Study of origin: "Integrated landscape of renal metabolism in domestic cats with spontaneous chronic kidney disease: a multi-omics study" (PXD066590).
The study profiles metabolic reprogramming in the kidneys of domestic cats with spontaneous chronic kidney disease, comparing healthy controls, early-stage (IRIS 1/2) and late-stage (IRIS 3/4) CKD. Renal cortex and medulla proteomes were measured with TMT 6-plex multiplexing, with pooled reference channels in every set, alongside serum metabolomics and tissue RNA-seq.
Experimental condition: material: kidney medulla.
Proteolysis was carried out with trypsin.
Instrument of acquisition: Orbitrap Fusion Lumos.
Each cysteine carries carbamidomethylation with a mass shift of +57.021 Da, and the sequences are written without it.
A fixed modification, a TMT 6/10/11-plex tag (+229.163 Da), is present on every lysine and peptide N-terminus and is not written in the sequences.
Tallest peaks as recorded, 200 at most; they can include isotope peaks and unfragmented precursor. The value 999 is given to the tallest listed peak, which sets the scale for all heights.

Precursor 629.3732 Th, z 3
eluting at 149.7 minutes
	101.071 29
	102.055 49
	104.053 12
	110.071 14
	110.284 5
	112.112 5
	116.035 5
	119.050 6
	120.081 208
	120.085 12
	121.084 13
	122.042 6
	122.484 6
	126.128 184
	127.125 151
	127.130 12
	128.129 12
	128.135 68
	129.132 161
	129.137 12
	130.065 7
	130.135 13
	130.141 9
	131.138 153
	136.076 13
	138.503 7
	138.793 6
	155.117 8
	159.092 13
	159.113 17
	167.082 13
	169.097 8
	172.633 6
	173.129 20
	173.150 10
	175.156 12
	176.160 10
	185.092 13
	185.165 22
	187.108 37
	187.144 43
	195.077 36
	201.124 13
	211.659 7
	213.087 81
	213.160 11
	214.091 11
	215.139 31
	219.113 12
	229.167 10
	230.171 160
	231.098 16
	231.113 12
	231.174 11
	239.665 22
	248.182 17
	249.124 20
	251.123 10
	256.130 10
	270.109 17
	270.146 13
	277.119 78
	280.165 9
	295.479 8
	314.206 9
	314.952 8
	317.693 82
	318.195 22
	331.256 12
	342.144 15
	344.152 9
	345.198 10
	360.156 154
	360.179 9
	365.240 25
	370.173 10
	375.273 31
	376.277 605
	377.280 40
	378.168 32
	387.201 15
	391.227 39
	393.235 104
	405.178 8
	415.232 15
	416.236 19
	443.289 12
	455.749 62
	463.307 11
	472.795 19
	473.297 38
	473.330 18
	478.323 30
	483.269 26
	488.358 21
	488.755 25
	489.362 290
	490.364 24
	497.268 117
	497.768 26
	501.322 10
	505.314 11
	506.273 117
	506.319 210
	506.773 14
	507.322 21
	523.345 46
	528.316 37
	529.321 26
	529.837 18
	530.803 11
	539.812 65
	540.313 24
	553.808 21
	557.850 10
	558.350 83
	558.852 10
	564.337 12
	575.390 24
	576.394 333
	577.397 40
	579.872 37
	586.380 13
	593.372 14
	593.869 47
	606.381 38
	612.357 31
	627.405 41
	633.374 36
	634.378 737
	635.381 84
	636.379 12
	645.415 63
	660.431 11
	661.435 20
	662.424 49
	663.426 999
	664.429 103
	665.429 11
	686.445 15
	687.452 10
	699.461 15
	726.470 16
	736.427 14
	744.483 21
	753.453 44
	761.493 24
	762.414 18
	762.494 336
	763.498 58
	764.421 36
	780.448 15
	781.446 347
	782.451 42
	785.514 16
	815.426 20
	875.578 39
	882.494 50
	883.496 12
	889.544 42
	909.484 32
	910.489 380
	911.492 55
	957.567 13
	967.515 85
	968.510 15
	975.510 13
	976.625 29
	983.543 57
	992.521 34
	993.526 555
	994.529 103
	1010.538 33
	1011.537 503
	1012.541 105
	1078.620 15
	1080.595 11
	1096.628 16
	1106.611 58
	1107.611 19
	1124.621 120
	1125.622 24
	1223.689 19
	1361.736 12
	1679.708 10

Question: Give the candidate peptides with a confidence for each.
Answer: YIQFETLVSSIK
Estimated confidence: confident

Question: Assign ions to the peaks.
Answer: Q immonium = 101.07, E immonium = 102.06, F immonium = 120.08, F immonium 13C = 121.08, reporter = 126.13, reporter = 127.13, reporter = 127.13, reporter = 128.13, reporter = 128.14, reporter = 129.13, reporter = 129.14, reporter = 130.14, reporter = 130.14, reporter = 131.14, Y immonium = 136.08, internal VS-CO = 159.11, internal VS-H2O = 169.10, internal SI-CO = 173.13, internal LV-CO = 185.17, internal VS = 187.11, internal TL-CO = 187.14, internal SI = 201.12, internal ET-H2O = 213.09, internal LV = 213.16, internal ET-H2O 13C = 214.09, internal TL = 215.14, cleaved tag = 230.17, internal ET = 231.10, cleaved tag 13C = 231.17, internal FE-CO = 249.12, internal FE = 277.12, internal TLV = 314.21, internal FET-H2O = 360.16, a1 = 365.24, y1 = 376.28, y1 13C = 377.28, internal FET = 378.17, b1 = 393.24, internal QFE = 405.18, a2 = 478.32, y2 = 489.36, y2 13C = 490.36, b2 = 506.32, b2 13C = 507.32, y3 = 576.39, y3 13C = 577.40, a3 = 606.38, b3 = 634.38, b3 13C = 635.38, b3 13C2 = 636.38, y4-H2O = 645.42, y4 = 663.43, y4 13C = 664.43, y4 13C2 = 665.43, y5-H2O = 744.48, a4 = 753.45, y5 = 762.49, y5 13C = 763.50, b4-NH3 = 764.42, b4 = 781.45, b4 13C = 782.45, y6 = 875.58, a5 = 882.49, a5 13C = 883.50, b5 = 910.49, b5 13C = 911.49, y7 = 976.63, a6 = 983.54, b6-H2O = 993.53, b6-H2O 13C = 994.53, b6 = 1011.54, b6 13C = 1012.54, a7 = 1096.63, b7-H2O = 1106.61, b7-H2O 13C = 1107.61, b7 = 1124.62, b7 13C = 1125.62, b8 = 1223.69

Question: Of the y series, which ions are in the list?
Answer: y1, y2, y3, y4, y5, y6 and y7.

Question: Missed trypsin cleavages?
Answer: None were missed.